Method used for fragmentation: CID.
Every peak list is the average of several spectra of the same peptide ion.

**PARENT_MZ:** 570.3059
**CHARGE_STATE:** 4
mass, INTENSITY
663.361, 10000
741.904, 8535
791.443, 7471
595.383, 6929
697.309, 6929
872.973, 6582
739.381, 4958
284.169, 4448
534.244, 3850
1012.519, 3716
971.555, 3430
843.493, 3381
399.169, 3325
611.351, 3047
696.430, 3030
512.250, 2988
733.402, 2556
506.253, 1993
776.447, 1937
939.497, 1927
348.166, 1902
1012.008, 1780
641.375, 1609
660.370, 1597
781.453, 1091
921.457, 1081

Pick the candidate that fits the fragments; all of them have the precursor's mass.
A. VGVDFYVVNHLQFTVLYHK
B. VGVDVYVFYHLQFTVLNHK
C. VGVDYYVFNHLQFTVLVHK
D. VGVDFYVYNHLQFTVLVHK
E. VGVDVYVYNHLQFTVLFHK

Option C, VGVDYYVFNHLQFTVLVHK.

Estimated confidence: near certain, 99%
Matched peaks: 284.169 is y2 +HK; 595.383 is y5 +VLV; 696.430 is y6 +T; 843.493 is y7 +F; 971.555 is y8 +Q; 611.351 is y10 2+ +HL; 741.904 is y12 2+ +FN; 791.443 is y13 2+ +V; 872.973 is y14 2+ +Y; 1012.008 is y16 2+ +DY; 534.244 is b5; 697.309 is b6 +Y; 733.402 is y12-NH3 2+; 506.253 is a5; 399.169 is internal FNH; 512.250 is internal FNHL; 1012.519 is y16 2+ 13C